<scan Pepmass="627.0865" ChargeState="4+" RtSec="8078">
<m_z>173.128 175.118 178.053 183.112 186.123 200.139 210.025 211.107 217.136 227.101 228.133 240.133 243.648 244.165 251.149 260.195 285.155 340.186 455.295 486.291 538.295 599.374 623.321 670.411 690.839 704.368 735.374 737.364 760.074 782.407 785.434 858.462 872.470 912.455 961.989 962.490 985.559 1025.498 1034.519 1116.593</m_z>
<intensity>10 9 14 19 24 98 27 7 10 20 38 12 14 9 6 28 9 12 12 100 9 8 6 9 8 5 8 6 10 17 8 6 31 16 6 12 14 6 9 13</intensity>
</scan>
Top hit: NLGIGKVSSFEEKMISDAIPELK
How sure: 0.99
Molecular formula: C111H185N27O36S | Error: -1.1 ppm | Cleavages seen: 12 of 22 | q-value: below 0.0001 | Protein's organism: Homo sapiens | Measured neutral mass: 2504.317 Da | Order not shown by the fragments: N1-L2, I4-K6, S8-K13, P20-E21, L22-K23
What each peak is: int. GK = 186.123; a2 = 200.139; b2-NH3 = 211.107; int. PE = 227.101; b2 = 228.133; y4++ = 243.648; y2 = 260.195; b3 = 285.155; int. IPE = 340.186; y4 = 486.291; y5 = 599.374; y6 = 670.411; y21+++ = 760.074; y7 = 785.434; y8 = 872.470; y16++ = 912.455; y17++ = 961.989; y17++ 13C = 962.490; y9 = 985.559; y10 = 1116.593

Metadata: Species in the dataset: Homo sapiens and Mus musculus. The enzyme used for digestion was trypsin. Instrument of acquisition: Q Exactive.